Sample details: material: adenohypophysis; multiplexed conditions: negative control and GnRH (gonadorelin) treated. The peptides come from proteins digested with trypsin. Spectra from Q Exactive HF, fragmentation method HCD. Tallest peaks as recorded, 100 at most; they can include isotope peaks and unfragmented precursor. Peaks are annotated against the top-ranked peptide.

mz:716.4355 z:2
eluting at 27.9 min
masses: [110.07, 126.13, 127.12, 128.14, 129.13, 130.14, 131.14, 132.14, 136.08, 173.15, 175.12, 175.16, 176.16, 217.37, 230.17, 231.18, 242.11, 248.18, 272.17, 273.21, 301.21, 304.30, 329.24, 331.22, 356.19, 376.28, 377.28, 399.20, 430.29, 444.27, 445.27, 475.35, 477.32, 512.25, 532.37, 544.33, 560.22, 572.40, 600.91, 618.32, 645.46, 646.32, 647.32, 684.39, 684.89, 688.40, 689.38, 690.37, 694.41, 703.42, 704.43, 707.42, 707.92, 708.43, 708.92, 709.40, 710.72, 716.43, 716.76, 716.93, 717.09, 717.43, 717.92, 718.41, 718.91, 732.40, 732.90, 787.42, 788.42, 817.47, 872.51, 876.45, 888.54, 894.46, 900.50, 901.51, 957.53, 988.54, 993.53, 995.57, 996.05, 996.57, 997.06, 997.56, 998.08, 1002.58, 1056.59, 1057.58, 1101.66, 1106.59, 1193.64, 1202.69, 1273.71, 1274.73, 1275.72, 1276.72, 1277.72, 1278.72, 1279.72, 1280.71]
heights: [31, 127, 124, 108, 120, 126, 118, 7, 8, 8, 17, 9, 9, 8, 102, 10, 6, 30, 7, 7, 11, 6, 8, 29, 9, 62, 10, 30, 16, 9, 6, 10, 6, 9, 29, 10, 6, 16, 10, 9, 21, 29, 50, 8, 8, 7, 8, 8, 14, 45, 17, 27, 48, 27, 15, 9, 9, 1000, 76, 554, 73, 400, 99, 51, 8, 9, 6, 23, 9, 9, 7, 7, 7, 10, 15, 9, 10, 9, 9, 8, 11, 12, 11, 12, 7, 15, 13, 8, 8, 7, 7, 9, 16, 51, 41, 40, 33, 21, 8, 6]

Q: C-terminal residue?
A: K = lysine.

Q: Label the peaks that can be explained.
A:
reporter ion: 126.13
reporter ion: 127.12
reporter ion: 128.14
reporter ion: 129.13
reporter ion: 130.14
reporter ion: 131.14
reporter ion 13C: 132.14
tag ion: 230.17
tag ion 13C: 231.18
b1: 331.22
y1: 376.28
y1 13C: 377.28
b2: 430.29
y2: 475.35
y3: 532.37
b3: 544.33
y4: 645.46
precursor-H2O²⁺: 707.42
precursor-NH3²⁺: 707.92
precursor-NH3²⁺ 13C: 708.43
b5: 787.42
b5 13C: 788.42
a6: 872.51
y6: 888.54
b6: 900.50
b6 13C: 901.51
b7: 957.53
y7: 1002.58
b8: 1056.59
y8: 1101.66

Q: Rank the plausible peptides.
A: [+229.1629]-TVNNEIGVK[+229.1629]
Certainty: 0.99

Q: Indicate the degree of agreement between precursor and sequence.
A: The m/z should be 716.4322 in theory, so the error is +4.6 ppm.

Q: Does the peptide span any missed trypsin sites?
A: No, none.